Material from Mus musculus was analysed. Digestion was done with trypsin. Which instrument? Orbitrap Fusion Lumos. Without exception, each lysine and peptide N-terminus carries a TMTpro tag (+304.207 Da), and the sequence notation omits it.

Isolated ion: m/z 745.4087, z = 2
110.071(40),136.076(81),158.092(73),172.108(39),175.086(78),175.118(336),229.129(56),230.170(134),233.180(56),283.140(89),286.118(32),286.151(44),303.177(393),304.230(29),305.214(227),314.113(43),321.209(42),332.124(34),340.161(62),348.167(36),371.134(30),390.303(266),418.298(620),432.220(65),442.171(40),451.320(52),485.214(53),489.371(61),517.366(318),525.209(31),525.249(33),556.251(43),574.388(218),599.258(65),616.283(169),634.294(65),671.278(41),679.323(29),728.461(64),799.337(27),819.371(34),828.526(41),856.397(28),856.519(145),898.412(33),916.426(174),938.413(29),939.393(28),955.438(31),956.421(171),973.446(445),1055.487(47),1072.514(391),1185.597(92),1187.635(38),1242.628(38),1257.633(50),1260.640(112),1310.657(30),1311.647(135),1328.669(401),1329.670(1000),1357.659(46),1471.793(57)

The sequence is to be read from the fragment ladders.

With m/z 745.4087 and charge 2+, the precursor has a neutral mass of 1488.803 Da.

y ladder (C-terminus first), start = water + proton (19.018):
y1 175.118: +156.100 = R
y ion 303.177: +128.059 = a gap, perhaps Q, or A + G
y ion 432.220: +129.043 = E
y ion 634.294: +202.074 = a gap, perhaps A + M, or C + V, or D + S
y ion 819.371: +185.077 = a gap, perhaps A + N, or G + Q
y ion 916.426: +97.055 = P
y ion 973.446: +57.020 = G
y ion 1072.514: +99.068 = V
Spacing between the final y ion and MH+: 417.30 = L/I with the terminal +304.21

b ions read from the N-terminal end; the starting point is a proton (1.007):
b1 418.298: +417.291 = L/I with the terminal +304.21
b2 517.366: +99.068 = V
b3 574.388: +57.022 = G
b5 728.461: +154.073 = a gap, perhaps G + P
b6 856.519: +128.058 = Q
b ion 1187.635: +331.116 = residues left unassigned
End of the b ladder to MH+ - H2O: 284.16 = a gap, perhaps Q + R

Joining the ladders at b 728.461 and y 819.371: 57.01 = G

Together the steps give LVGPGQ<gap 202.074>E<gap 128.059>R, with each open stretch written as its mass. L = Leu or Ile.

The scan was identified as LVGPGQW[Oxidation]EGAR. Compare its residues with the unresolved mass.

Gap 202.074 -> W[Oxidation] (202.074)
Gap 128.059 -> GA (128.059)
Its calculated mass is 1488.801 Da, and the precursor gives 1488.803.

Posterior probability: 0.90
Assignments: y1-NH3 158.092, y1 175.118, y2-NH3 229.129, internal-PGQ 283.140, y3-NH3 286.151, y3 303.177, intact tag 305.214, internal-W[Oxidation]E-H2O 314.113, internal-W[Oxidation]E 332.124, internal-GPGQ 340.161, a1 390.303, b1 418.298, y4 432.220, internal-PGQW[Oxidation] 485.214, a2 489.371, b2 517.366, b3 574.388, y5-H2O 616.283, y5 634.294, internal-PGQW[Oxidation]EG 671.278, b5 728.461, y7 819.371, a6 828.526, b6 856.519, y8-H2O 898.412, y8 916.426, y9-H2O 955.438, y9-NH3 956.421, y9 973.446, y10-NH3 1055.487, y10 1072.514, b8 1187.635